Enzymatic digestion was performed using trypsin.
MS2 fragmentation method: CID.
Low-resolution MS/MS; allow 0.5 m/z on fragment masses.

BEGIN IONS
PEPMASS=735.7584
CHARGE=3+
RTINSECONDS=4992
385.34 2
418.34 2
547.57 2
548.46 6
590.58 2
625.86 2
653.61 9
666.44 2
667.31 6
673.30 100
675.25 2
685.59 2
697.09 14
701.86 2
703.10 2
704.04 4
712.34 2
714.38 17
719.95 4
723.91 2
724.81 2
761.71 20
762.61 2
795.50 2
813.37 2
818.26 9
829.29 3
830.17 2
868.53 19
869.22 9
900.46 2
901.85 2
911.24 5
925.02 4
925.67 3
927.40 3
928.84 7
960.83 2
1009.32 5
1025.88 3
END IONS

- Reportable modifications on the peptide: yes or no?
  Yes, it has a TMTpro tag on K13.

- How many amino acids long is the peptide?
  Residue count: 17.

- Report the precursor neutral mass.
  Neutral mass = 3 × (m/z − 1.00728) = 2204.253 Da.

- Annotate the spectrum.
  385.34,y_3 +PLR
653.61,y_8++
697.09,y_9++ +S
761.71,y_10++ +E
818.26,y_11++ +L
868.53,y_12++ +T
925.02,y_13++ +I
960.83,y_14++ +A
1009.32,y_15++ +P
673.30,y_15+++
813.37,b_8
900.46,b_9 +S
911.24,b_14++
666.44,b_7-H2O
795.50,b_8-H2O

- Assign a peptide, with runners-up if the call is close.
  STPAITLESPDIK[+304.2071]YPLR
Confidence: secure

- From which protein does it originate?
  NADH-cytochrome b5 reductase 3 (CYB5R3, P00387), residues 30 to 46.

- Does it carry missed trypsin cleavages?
  1, on the C-terminal side of K13.

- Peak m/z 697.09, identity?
  m/z 697.09 is labelled y_9++, which refers to the last 9 residues (SPDIKYPLR), charge 2+.